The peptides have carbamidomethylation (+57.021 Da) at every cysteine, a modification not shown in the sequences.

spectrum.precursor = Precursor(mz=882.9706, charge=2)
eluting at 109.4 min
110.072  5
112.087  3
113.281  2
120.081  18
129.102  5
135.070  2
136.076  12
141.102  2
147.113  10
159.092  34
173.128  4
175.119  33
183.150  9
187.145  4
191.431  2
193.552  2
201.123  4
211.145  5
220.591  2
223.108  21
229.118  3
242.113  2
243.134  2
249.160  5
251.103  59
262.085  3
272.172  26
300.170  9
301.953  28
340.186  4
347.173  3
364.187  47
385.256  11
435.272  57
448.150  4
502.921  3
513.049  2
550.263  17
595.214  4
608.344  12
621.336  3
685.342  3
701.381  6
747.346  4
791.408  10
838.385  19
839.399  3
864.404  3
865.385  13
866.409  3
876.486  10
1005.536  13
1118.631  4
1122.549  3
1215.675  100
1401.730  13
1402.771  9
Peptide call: SYIWPIESQYLLPR (prob. 99%)
Modified residues: none
Theoretical neutral mass: 1763.9247 Da
Backbone bonds with an ion: 9 of 13
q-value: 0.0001
Order not fixed by the main ion series: S1-Y2, S8-L11
Annotated peaks: y(10) = 1215.675; b(2) = 251.103; b(3) = 364.187; Imm-W = 159.092; y(1) = 175.119; y(2) = 272.172; a(2) = 223.108; b(4) = 550.263; y(8) = 1005.536; y(10)(2+) = 608.344; Imm-Y = 136.076; y(3) = 385.256; y(7) = 876.486; int. IW = 300.170; int. PI-28 = 183.150; y(11)(2+) = 701.381; int. PI = 211.145; y(9) = 1118.631; int. PIE = 340.186; Imm-R-17 = 112.087; int. IE = 243.134

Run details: The origin of the sample is Arabidopsis thaliana. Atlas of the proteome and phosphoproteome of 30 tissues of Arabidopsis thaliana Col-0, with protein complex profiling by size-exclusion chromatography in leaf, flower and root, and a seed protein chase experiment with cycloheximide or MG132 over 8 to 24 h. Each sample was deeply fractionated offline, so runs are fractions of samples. Sample conditions: strain: Columbia-0; genotype: wild type. Protease: trypsin. Acquisition details: instrument Q Exactive HF, fragmentation HCD.